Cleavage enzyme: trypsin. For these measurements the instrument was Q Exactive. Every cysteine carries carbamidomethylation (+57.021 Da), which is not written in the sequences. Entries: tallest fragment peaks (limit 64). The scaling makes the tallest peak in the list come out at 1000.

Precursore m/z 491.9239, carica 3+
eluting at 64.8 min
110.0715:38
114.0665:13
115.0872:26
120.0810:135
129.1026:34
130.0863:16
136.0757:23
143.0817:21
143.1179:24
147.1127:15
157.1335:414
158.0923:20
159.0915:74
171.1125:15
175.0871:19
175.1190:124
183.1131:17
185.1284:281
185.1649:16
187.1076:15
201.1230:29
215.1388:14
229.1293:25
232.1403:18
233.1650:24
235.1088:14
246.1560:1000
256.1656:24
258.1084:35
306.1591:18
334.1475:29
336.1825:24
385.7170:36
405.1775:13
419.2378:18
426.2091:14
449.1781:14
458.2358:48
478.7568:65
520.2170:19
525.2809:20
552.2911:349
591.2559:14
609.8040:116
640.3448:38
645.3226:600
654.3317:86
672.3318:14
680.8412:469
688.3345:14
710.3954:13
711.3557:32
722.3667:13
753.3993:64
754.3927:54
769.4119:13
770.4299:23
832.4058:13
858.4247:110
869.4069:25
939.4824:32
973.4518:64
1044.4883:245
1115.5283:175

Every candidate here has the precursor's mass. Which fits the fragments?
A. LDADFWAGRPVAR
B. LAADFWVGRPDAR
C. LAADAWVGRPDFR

B.

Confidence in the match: very high
Matched peaks: 115.0872 [int(AA-CO)]; 120.0810 [imm. F]; 143.0817 [int(AA)]; 157.1335 [a2]; 158.0923 [y1-NH3]; 159.0915 [imm. W]; 175.1190 [y1]; 185.1284 [b2]; 229.1293 [y2-NH3]; 246.1560 [y2]; 256.1656 [b3]; 258.1084 [int(AAD)]; 336.1825 [y6 2+]; 385.7170 [y7 2+]; 405.1775 [int(AADF)]; 426.2091 [int(GRPD)]; 458.2358 [y4]; 478.7568 [y8 2+]; 520.2170 [int(ADFW)]; 552.2911 [y9 2+]; 609.8040 [y10 2+]; 645.3226 [y11 2+]; 654.3317 [y6-NH3]; 672.3318 [y12-NH3 2+]; 680.8412 [y12 2+]; 753.3993 [y7-NH3]; 770.4299 [y7]; 939.4824 [y8-NH3]